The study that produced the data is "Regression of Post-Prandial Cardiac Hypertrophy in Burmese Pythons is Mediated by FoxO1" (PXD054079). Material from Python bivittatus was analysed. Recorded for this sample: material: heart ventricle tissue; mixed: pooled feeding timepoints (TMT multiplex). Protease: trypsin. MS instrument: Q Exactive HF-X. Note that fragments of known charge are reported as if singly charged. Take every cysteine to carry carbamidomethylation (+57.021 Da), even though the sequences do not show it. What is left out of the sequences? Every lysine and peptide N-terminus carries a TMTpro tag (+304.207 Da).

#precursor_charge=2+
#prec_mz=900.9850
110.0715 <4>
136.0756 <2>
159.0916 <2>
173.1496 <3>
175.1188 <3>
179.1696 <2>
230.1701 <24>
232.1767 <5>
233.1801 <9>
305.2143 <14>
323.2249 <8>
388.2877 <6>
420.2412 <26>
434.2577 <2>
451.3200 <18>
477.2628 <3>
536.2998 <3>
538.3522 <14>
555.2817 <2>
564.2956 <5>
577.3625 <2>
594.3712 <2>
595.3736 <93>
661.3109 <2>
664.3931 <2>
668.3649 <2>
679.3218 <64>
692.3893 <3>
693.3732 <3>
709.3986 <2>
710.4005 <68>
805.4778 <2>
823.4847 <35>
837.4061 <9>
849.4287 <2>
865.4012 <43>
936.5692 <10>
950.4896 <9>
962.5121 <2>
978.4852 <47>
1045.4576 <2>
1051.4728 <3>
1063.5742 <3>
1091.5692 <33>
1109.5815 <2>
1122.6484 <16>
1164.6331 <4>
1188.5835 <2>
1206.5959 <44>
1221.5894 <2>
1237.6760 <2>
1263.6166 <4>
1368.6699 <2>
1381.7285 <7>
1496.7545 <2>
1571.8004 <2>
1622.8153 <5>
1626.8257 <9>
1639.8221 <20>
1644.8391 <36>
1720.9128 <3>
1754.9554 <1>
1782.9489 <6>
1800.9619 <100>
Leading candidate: DGSDWILN[+0.9840]GSK, 99%
Mods: deamidation on N8
Mass error: +0.2 ppm
Intensity explained: 79%
Bonds covered: 10 of 10
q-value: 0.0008
Organism: Python bivittatus
Ions assigned: immonium W 159.09; intact tag 305.21; b_1+ 420.24; y_1+ 451.32; b_2+ 477.26; a_3+ 536.30; y_2+ 538.35; b_3+ 564.30; y_3-H2O+ 577.36; y_3+ 595.37; b_4-H2O+ 661.31; b_4+ 679.32; y_4-H2O+ 692.39; y_4-NH3+ 693.37; y_4+ 710.40; y_5-H2O+ 805.48; y_5+ 823.48; a_5+ 837.41; b_5+ 865.40; y_6+ 936.57; a_6+ 950.49; b_6+ 978.49; a_7+ 1063.57; b_7+ 1091.57; y_7+ 1122.65; b_8-H2O+ 1188.58; b_8+ 1206.60; y_8+ 1237.68; b_9+ 1263.62; y_10+ 1381.73; prec+ 1800.96